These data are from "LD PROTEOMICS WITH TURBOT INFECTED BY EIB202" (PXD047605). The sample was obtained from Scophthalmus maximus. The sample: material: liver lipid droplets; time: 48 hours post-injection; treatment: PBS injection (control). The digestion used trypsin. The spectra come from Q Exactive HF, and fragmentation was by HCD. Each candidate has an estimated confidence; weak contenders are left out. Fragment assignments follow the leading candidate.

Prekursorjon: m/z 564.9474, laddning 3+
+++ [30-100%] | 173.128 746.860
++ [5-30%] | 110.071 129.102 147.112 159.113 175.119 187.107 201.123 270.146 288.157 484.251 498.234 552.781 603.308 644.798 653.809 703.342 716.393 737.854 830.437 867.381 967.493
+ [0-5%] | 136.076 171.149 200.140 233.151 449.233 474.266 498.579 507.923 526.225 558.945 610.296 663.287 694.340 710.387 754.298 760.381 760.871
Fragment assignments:
175.119  y1+
474.266  y4+
603.308  y5+
716.393  y6+
830.437  y7+
967.493  y8+
484.251  y8++
552.781  y9++
653.809  y11++
703.342  y12++
746.860  y13++
201.123  b2+
288.157  b3+
644.798  y11-H2O++
694.340  y12-H2O++
737.854  y13-H2O++
270.146  b3-H2O+
173.128  a2+
558.945  parent-H2O+++
159.113  int SV-CO
187.107  int SV
110.071  immonium H
Candidate: SLSVSDHHNLEEVAR
Conf.: 99%
Runners-up: -
Modifications: none; Formula: C70H113N23O26; Theoretical neutral mass: 1691.8227 Da; Explained intensity: 83%; Bonds covered: 10 of 14; Observed mass: 1691.820 Da; Termini: one end was not made by the enzyme; Stretches of unproven order: S1-L2, S5-D6, E12-A14